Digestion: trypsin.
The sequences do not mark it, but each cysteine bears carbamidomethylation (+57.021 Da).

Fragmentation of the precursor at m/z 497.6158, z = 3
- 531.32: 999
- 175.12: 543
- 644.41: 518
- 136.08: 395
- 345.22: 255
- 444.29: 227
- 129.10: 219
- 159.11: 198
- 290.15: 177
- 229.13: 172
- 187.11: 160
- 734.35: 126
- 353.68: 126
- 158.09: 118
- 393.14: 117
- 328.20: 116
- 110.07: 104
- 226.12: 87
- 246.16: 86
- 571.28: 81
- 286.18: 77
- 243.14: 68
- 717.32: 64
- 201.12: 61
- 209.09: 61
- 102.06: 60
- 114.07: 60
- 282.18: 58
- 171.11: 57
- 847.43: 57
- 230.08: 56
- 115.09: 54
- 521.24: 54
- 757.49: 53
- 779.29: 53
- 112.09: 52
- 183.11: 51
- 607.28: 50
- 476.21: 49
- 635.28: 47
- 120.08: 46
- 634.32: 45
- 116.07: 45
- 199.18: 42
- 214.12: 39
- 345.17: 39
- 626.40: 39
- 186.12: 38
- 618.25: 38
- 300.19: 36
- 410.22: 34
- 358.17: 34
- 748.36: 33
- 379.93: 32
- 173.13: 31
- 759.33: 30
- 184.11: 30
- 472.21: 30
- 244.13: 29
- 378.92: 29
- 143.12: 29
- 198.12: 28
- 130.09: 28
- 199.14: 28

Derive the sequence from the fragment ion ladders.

The 3+ precursor at m/z 497.6158 corresponds to a neutral mass of 1489.826 Da.

y ladder, starting at 19.018 for water plus a proton, read from the C-terminus:
y1 175.12: +156.10 = R
y2 246.16: +71.04 = A
y3 345.22: +99.06 = V
y4 444.29: +99.07 = V
y5 531.32: +87.03 = S
y6 644.41: +113.09 = L/I
y7 757.49: +113.08 = L/I
End of the y ladder to MH+: 733.34 = a gap (residues unknown)

b series (read from the N-terminus; start 1.007, a proton):
b2 214.12: +213.11 = a gap consistent with G + R, or N + V
b? 571.28: +357.16 = a gap (residues unknown)
b? 734.35: +163.07 = Y
b? 847.43: +113.08 = L/I

Together the steps give [213.11 Da][357.16 Da]YLLSVVAR, with each open stretch written as its mass. Mass does not tell L from I, so L stands for either.

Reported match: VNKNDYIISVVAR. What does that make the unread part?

Gap 213.11 -> VN (213.111)
Gap 357.16 -> KND (357.165)
The peptide's calculated mass is 1489.825 Da.

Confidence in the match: 99%
Peaks accounted for:
m/z 531.32: y(5)
m/z 175.12: y(1)
m/z 644.41: y(6)
m/z 136.08: immonium Y
m/z 345.22: y(3)
m/z 444.29: y(4)
m/z 159.11: int. SV-28
m/z 229.13: y(2)-17
m/z 187.11: int. SV
m/z 734.35: b(6)
m/z 158.09: y(1)-17
m/z 393.14: int. NDY
m/z 328.20: y(3)-17
m/z 246.16: y(2)
m/z 571.28: b(5)
m/z 286.18: int. SVV
m/z 243.14: int. NK
m/z 717.32: b(6)-17
m/z 201.12: int. IS
m/z 282.18: int. ISV-18
m/z 171.11: int. VA
m/z 847.43: b(7)
m/z 230.08: int. ND
m/z 521.24: int. KNDY
m/z 757.49: y(7)
m/z 112.09: immonium R-17
m/z 183.11: int. IS-18
m/z 214.12: b(2)
m/z 626.40: y(6)-18
m/z 186.12: a(2)
m/z 300.19: int. ISV
m/z 358.17: int. KND
m/z 173.13: int. IS-28
m/z 472.21: int. NKND
m/z 143.12: int. VA-28
m/z 199.14: int. VV